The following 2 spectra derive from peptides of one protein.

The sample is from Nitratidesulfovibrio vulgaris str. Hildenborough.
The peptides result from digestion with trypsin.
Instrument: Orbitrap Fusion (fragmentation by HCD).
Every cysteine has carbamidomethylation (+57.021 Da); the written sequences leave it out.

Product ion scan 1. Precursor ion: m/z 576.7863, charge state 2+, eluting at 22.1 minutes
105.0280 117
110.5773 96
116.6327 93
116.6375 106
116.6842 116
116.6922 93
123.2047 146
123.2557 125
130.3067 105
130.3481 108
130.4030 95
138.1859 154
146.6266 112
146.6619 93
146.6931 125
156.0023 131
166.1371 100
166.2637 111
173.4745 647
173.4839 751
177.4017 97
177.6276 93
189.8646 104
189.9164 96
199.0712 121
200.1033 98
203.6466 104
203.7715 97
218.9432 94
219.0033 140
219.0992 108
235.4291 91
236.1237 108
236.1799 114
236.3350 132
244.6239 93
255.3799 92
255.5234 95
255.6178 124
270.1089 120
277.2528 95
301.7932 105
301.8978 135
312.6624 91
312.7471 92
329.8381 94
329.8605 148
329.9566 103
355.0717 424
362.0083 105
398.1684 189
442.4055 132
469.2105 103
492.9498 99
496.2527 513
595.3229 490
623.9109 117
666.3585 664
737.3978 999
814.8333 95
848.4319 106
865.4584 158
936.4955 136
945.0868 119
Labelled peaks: y4 496.2527, y5 595.3229, y6 666.3585, y7 737.3978, y8 865.4584, y9 936.4955, y8-NH3 848.4319, b2-H2O 199.0712, b3-H2O 270.1089, b4-H2O 398.1684, b5-H2O 469.2105
Potential peptides:
1) ESAQAAVSYAR (very high)

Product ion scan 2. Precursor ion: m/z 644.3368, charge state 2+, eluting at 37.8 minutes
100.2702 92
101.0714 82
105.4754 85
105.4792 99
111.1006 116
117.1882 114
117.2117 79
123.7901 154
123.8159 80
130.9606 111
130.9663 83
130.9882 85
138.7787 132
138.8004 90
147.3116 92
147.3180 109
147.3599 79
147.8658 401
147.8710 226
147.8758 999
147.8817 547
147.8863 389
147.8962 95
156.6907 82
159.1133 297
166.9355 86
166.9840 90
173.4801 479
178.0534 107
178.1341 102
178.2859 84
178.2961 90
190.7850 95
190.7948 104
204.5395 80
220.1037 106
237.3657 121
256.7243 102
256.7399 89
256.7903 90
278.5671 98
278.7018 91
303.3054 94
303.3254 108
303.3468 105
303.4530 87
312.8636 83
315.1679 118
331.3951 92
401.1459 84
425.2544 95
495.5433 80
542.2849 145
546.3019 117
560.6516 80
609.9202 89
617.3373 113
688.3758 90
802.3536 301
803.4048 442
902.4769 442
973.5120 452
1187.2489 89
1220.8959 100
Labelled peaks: y5 546.3019, y6 617.3373, y7 688.3758, y8 803.4048, y9 902.4769, y10 973.5120, b3 315.1679, y11-H2O 2+ 542.2849, a2 159.1133, Q immonium 101.0714
Potential peptides:
1) SVQAVDAALNGSR (very high)

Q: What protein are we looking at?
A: Lon protease (lon, A0A0H3A8D8).

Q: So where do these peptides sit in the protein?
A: SVQAVDAALNGSR (116-128), ESAQAAVSYAR (718-728).

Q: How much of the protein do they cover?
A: In residues: 24 of 856, or 3%.